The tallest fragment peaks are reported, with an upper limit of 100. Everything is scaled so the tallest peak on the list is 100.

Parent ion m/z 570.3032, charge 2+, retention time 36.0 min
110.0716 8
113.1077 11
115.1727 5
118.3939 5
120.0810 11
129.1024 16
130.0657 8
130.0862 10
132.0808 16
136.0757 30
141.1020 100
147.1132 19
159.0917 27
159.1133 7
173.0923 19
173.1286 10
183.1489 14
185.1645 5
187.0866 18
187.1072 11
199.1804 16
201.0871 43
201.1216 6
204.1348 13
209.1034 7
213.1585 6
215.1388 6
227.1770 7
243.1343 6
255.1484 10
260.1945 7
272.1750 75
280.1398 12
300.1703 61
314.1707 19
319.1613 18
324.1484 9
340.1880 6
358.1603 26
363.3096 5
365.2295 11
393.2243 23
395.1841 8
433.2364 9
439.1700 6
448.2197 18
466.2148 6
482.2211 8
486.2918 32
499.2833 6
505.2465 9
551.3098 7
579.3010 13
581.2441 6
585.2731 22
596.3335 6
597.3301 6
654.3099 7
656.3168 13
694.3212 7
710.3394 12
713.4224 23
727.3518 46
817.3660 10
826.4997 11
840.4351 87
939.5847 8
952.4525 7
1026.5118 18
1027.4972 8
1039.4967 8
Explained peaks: 110.0716 Imm-H, 129.1024 y1-H2O, 130.0862 y1-NH3, 147.1132 y1, 159.0917 Imm-W, 272.1750 a2, 280.1398 internal AAH, 300.1703 b2, 393.2243 internal LAAH, 395.1841 internal AHW, 439.1700 internal HWD, 448.2197 y3, 505.2465 y8-NH3^2, 585.2731 y4, 656.3168 y5, 727.3518 y6, 840.4351 y7, 1026.5118 y8
Assignment: IWLAAHWDK (prob. 99%)
Molecular formula: C56H78N14O12; Monoisotopic mass: 1138.5924 Da; Mass error: -0.5 ppm; Share of listed intensity explained: 41%; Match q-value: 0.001; Source protein: Double-strand-break repair protein rad21 homolog (RAD21, O60216); Location: 17-25; Protein's organism: Homo sapiens; Observed mass: 1138.592 Da

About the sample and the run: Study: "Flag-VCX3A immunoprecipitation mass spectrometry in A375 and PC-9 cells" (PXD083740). This one is from Homo sapiens. The sample: material: nuclear extract; genotype: doxycycline-inducible 3xFlag-VCX3A; extract: anti-Flag immunoprecipitate. The peptides come from proteins digested with trypsin. Fragmentation by HCD; spectra measured on Q Exactive HF.